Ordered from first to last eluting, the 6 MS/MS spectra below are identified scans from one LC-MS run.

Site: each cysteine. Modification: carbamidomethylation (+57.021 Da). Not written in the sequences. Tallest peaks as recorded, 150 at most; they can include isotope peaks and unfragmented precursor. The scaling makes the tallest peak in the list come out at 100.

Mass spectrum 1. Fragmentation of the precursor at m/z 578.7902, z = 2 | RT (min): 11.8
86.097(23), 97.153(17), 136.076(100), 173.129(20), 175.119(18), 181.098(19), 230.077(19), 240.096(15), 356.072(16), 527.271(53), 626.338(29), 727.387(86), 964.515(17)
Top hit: GGDTVTVSAHGR [probable, 90%]
Protein: Heat shock protein Hsp15 (Pden_1827, A1B330)
Taxon: Paracoccus denitrificans
Order not shown by the fragments: G1-D3, T4-V5, S8-G11
Peak assignments: 175.12 is y1, 527.27 is y5, 626.34 is y6, 727.39 is y7, 230.08 is b3

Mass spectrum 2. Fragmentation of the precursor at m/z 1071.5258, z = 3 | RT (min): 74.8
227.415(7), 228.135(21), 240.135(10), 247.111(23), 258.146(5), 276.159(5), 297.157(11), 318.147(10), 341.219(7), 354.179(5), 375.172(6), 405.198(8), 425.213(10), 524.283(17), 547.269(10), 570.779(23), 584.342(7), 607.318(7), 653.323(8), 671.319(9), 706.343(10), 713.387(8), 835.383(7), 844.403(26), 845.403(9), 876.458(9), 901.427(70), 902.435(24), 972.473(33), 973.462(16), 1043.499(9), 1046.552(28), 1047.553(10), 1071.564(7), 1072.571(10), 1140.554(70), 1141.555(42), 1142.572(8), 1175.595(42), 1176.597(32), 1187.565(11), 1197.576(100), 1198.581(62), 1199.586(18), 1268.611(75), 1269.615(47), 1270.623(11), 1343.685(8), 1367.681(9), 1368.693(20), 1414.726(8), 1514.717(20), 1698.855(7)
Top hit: NILKDEYGIEPAAGGAVM[Oxidation]VAGPAAGPAEAAEEK [probable, 90%]
Protein: Large ribosomal subunit protein bL12 (rplL, A1B014)
Taxon: Paracoccus denitrificans
Order not shown by the fragments: N1-I2, K4-D5, G8-I9, P11-A12, G14-V17, P26-E28, E32-K33
Peak assignments: 276.16 is y2, 405.20 is y3, 547.27 is y5, 844.40 is y8, 901.43 is y9, 972.47 is y10, 1043.50 is y11, 1140.55 is y12, 570.78 is y12++, 1197.58 is y13, 1268.61 is y14, 1367.68 is y15, 1514.72 is y16, 228.14 is b2, 341.22 is b3, 584.34 is b5, 713.39 is b6, 876.46 is b7, 1046.55 is b9, 1175.60 is b10, 1343.69 is b12, 1414.73 is b13, 1698.86 is b17, 258.15 is y2-H2O, 240.14 is int PAA, 247.11 is int VM[Oxidation], 297.16 is int PAAG, 318.15 is int AVM[Oxidation], 354.18 is int PAAGG, 375.17 is int GAVM[Oxidation], 425.21 is int PAAGGA, 845.40 is y8 M+1, 902.44 is y9 M+1, 1047.55 is b9 M+1, 1141.56 is y12 M+1, 1176.60 is b10 M+1, 1198.58 is y13 M+1, 1199.59 is y13 M+2, 1269.62 is y14 M+1, 1270.62 is y14 M+2

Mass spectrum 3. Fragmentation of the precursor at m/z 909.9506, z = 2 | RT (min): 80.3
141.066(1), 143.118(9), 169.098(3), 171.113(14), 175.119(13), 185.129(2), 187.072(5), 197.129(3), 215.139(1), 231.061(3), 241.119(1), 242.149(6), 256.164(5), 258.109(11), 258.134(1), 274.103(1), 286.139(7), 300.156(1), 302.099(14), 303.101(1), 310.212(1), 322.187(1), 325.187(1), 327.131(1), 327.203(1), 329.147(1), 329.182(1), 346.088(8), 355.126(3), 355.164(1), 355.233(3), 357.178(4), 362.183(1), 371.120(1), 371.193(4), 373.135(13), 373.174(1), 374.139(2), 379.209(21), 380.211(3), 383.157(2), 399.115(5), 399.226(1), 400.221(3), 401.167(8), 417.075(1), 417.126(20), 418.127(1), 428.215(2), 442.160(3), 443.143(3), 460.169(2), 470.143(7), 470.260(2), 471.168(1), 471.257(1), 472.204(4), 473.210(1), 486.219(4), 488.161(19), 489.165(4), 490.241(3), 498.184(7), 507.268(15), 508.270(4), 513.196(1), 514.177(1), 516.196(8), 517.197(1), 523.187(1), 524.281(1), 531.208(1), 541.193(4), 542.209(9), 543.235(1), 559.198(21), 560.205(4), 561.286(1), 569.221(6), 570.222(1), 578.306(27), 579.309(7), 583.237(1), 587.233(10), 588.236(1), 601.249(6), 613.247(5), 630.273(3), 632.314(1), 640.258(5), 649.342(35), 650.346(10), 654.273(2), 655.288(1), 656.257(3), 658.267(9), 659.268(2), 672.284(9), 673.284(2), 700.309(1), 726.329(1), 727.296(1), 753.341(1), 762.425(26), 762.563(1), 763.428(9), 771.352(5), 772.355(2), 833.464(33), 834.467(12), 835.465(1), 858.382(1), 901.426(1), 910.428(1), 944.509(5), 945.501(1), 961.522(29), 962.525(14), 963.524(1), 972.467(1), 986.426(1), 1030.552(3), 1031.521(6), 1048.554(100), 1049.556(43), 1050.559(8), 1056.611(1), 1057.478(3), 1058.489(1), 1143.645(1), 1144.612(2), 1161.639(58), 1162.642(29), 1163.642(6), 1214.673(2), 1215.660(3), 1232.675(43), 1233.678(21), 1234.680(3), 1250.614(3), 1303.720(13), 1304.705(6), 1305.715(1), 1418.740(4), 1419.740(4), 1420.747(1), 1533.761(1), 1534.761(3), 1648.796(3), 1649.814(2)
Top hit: VADDDAALSQALAAQGFR [confident, 99%]
Protein: GCN5-related N-acetyltransferase (Pden_1981, A1B3H9)
Taxon: Paracoccus denitrificans
Order not shown by the fragments: V1-A2
Peak assignments: 175.12 is y1, 322.19 is y2, 379.21 is y3, 507.27 is y4, 578.31 is y5, 649.34 is y6, 762.43 is y7, 833.46 is y8, 961.52 is y9, 1048.55 is y10, 1161.64 is y11, 1232.68 is y12, 1303.72 is y13, 1418.74 is y14, 1533.76 is y15, 1648.80 is y16, 171.11 is b2, 286.14 is b3, 401.17 is b4, 516.20 is b5, 587.23 is b6, 658.27 is b7, 771.35 is b8, 858.38 is b9, 1057.48 is b11, 362.18 is y3-NH3, 490.24 is y4-NH3, 632.31 is y6-NH3, 1030.55 is y10-H2O, 1031.52 is y10-NH3, 1144.61 is y11-NH3, 1214.67 is y12-H2O, 1215.66 is y12-NH3, 383.16 is b4-H2O, 498.18 is b5-H2O, 569.22 is b6-H2O, 640.26 is b7-H2O, 753.34 is b8-H2O, 143.12 is a2, 373.17 is a4, 630.27 is a7, 185.13 is int AL, 187.07 is int AD, 231.06 is int DD, 256.16 is int AAL, 258.11 is int DAA, 302.10 is int ADD, 327.20 is int ALAA, 329.18 is int LSQ, 346.09 is int DDD, 371.19 is int DAAL, 373.14 is int DDAA, 400.22 is int ALSQ, 417.13 is int ADDD, 303.10 is int ADD M+1, 374.14 is int DDAA M+1, 380.21 is y3 M+1, 418.13 is int ADDD M+1, 508.27 is y4 M+1, 517.20 is b5 M+1, 570.22 is b6-H2O M+1, 579.31 is y5 M+1, 588.24 is b6 M+1, 650.35 is y6 M+1, 659.27 is b7 M+1, 763.43 is y7 M+1, 772.36 is b8 M+1, 834.47 is y8 M+1, 835.47 is y8 M+2, 962.53 is y9 M+1, 963.52 is y9 M+2, 1049.56 is y10 M+1, 1050.56 is y10 M+2, 1058.49 is b11 M+1, 1162.64 is y11 M+1, 1163.64 is y11 M+2, 1233.68 is y12 M+1, 1234.68 is y12 M+2, 1419.74 is y14 M+1, 1420.75 is y14 M+2, 1534.76 is y15 M+1

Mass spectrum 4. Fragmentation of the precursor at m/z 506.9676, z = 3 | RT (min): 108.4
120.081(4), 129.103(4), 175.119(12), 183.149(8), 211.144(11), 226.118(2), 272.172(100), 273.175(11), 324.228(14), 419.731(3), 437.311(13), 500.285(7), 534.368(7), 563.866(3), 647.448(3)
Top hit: LPILPLTDGVIDPR [confident, 99%]
Protein: Cobalamin biosynthesis protein CobW (Pden_2531, A1B524)
Taxon: Paracoccus denitrificans
Order not shown by the fragments: L1-P2, T7-V10, I11-D12
Peak assignments: 175.12 is y1, 272.17 is y2, 500.29 is y4, 211.14 is b2, 324.23 is b3, 437.31 is b4, 534.37 is b5, 647.45 is b6, 183.15 is a2, 273.18 is y2 M+1

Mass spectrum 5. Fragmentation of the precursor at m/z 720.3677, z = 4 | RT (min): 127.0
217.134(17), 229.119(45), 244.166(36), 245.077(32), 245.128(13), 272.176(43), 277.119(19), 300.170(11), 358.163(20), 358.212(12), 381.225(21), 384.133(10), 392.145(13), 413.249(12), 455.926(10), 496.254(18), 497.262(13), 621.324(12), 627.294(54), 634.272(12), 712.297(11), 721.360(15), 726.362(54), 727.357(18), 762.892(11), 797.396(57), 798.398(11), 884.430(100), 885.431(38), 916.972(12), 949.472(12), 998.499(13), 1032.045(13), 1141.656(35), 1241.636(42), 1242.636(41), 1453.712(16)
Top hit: LALDEFEVEGIGHNLPFLSAVMDHPK [probable, 90%]
Protein: propionyl-CoA carboxylase (Pden_3684, A1B8A7)
Taxon: Paracoccus denitrificans
Order not shown by the fragments: L1-E9, G10-L15, P16-L18, P25-K26
Peak assignments: 244.17 is y2, 381.23 is y3, 496.25 is y4, 627.29 is y5, 726.36 is y6, 797.40 is y7, 884.43 is y8, 1241.64 is y11, 621.32 is y11++, 916.97 is y17++, 217.13 is int PF-CO, 229.12 is int LD, 245.08 is int DE, 245.13 is int PF, 277.12 is int EF, 358.16 is int LDE, 358.21 is int LPF, 384.13 is int MDH, 392.15 is int DEF, 497.26 is y4 M+1, 798.40 is y7 M+1, 885.43 is y8 M+1, 1242.64 is y11 M+1

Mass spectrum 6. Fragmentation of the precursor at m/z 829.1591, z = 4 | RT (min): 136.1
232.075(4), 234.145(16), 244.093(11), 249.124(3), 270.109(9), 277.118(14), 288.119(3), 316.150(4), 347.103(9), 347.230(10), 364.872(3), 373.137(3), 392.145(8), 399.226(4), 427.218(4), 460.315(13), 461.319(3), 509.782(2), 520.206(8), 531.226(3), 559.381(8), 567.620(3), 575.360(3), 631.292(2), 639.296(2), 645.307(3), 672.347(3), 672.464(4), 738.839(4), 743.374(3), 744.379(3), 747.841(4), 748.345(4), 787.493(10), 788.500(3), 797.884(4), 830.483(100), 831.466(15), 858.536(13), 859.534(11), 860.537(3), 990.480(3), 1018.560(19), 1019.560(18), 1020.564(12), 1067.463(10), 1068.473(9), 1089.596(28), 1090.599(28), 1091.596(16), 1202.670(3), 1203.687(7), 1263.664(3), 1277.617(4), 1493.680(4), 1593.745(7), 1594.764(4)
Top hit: ATDPSLDHETPLSEVFEDQIACADIVLLSK [probable, 90%]
Protein: Cobalamin biosynthesis protein CobW (Pden_2531, A1B524)
Taxon: Paracoccus denitrificans
Order not shown by the fragments: A1-D3, P4-T10, P11-L12, S13-E14, V15-Q19, S29-K30
Peak assignments: 234.15 is y2, 347.23 is y3, 460.32 is y4, 559.38 is y5, 672.46 is y6, 787.49 is y7, 858.54 is y8, 1018.56 is y9, 509.78 is y9++, 1089.60 is y10, 1202.67 is y11, 288.12 is b3, 1067.46 is b10, 1277.62 is b12, 639.30 is b12++, 1493.68 is b14, 270.11 is b3-H2O, 232.08 is int AC, 244.09 is int DQ, 249.12 is int FE-CO, 277.12 is int FE, 316.15 is int SLD, 347.10 is int CAD, 373.14 is int EDQ, 392.15 is int FED, 399.23 is int TPLS, 427.22 is int PLSE, 520.21 is int FEDQ, 461.32 is y4 M+1, 788.50 is y7 M+1, 859.53 is y8 M+1, 860.54 is y8 M+2, 1019.56 is y9 M+1, 1020.56 is y9 M+2, 1068.47 is b10 M+1, 1090.60 is y10 M+1, 1091.60 is y10 M+2

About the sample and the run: The analysed material came from Paracoccus denitrificans PD1222. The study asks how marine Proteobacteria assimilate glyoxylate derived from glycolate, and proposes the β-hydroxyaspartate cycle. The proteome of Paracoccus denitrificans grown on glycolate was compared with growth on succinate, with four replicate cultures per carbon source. Conditions of this sample: strain: PD1222; material: cells; time: mid-exponential phase; extract: SDS lysate, tryptic peptides (SP3). Protease: trypsin. The data come from Q Exactive.